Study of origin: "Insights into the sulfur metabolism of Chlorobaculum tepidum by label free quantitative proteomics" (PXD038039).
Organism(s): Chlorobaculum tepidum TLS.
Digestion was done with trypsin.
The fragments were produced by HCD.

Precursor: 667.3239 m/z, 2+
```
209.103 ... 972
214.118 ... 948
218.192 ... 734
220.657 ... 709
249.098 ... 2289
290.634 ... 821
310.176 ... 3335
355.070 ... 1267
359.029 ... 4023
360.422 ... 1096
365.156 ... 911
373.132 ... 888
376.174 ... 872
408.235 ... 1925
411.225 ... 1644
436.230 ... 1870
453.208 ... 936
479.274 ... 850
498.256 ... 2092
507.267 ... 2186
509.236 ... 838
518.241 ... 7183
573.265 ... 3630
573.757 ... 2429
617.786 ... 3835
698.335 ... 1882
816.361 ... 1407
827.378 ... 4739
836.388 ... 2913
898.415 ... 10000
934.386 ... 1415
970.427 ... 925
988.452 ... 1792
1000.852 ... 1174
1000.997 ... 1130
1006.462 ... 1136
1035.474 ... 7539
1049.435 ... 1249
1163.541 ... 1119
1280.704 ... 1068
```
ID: VAQHAEAESTYK (prob. 0.99)
PTMs: none
Taxon: Chlorobaculum tepidum
Cleavage: one end was not made by the enzyme
Order not shown by the fragments: A7-E8, Y11-K12
Fragment annotation: 898.415 [y8] | 1035.474 [y9] | 518.241 [y9++] | 827.378 [y7] | 617.786 [y11++] | 573.265 [y10-H2O++] | 310.176 [y2] | 836.388 [b8] | 573.757 [y10-NH3++] | 507.267 [b5] | 498.256 [y4] | 408.235 [a4] | 698.335 [y6] | 436.230 [b4] | 411.225 [y3] | 1006.462 [b10-H2O] | 1163.541 [y10] | 209.103 [HA internal] | 453.208 [b9-H2O++] | 479.274 [a5] | 509.236 [y9-H2O++]